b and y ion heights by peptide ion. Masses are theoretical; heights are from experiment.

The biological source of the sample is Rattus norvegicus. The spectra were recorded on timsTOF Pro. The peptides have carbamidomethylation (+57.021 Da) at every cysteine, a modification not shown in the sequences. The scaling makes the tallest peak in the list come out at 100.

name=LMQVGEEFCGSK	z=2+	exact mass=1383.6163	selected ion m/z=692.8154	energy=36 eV
[234.14,51] y2
[373.19,40] b3
[451.20,59] y4
[472.26,44] b4
[598.27,88] y5
[658.32,100] b6
[727.31,9] y6
[856.35,71] y7
[913.37,63] y8
[1012.44,32] y9
[1140.50,66] y10

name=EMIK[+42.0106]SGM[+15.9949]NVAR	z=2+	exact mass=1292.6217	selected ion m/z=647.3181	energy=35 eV
[246.16,83] y2
[261.09,43] b2
[345.22,51] y3
[374.17,33] b3
[459.27,65] y4
[544.28,35] b4
[606.30,28] y5
[663.32,55] y6
[750.36,100] y7
[920.46,33] y8
[1033.55,31] y9
[1119.52,35] b10

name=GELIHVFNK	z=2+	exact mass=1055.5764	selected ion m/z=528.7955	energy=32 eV
[300.16,71] b3
[408.22,31] y3
[507.29,39] y4
[550.30,72] b5
[644.35,100] y5
[649.37,65] b6
[757.44,50] y6
[796.44,22] b7
[870.52,30] y7
[910.48,26] b8

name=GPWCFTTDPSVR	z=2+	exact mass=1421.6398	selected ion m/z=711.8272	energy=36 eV
[341.16,33] b3
[458.27,82] y4
[501.19,17] b4
[573.30,13] y5
[648.26,35] b5
[674.35,38] y6
[749.31,16] b6
[775.39,100] y7
[850.36,21] b7
[922.46,85] y8
[965.38,26] b8
[1082.49,51] y9
[1248.54,12] b11
[1268.57,26] y10

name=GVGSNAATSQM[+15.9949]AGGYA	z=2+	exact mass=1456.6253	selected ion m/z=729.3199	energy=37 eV
[214.12,61] b3
[415.19,86] b5
[438.20,68] y5
[486.23,100] b6
[557.27,47] b7
[585.23,29] y6
[658.32,52] b8
[713.29,74] y7
[745.35,32] b9
[873.41,37] b10
[901.37,45] y9
[972.41,39] y10
[1043.45,14] y11
[1091.48,15] b12
[1157.49,6] y12